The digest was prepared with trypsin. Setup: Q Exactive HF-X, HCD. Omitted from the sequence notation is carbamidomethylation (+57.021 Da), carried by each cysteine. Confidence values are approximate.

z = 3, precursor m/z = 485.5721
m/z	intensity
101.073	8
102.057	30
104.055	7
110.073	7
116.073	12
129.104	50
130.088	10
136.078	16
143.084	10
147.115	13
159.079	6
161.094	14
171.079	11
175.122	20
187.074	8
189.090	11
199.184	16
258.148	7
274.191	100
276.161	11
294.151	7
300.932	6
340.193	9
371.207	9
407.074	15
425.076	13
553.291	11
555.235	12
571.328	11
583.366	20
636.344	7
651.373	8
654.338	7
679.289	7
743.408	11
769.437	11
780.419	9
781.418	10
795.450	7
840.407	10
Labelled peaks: {"147.115": "y1", "294.151": "y2", "555.235": "y4", "371.207": "b3", "583.366": "b5", "769.437": "b7", "129.104": "y1-H2O", "130.088": "y1-NH3", "102.057": "imm. E", "104.055": "imm. M"}
Peptide call: DRVIVEGMNM[Oxidation]M[Oxidation]K
Conf.: leaning
Could also be: DRVIVEGM[Oxidation]NMM[Oxidation]K (doubtful)
Observed mass: 1453.694 Da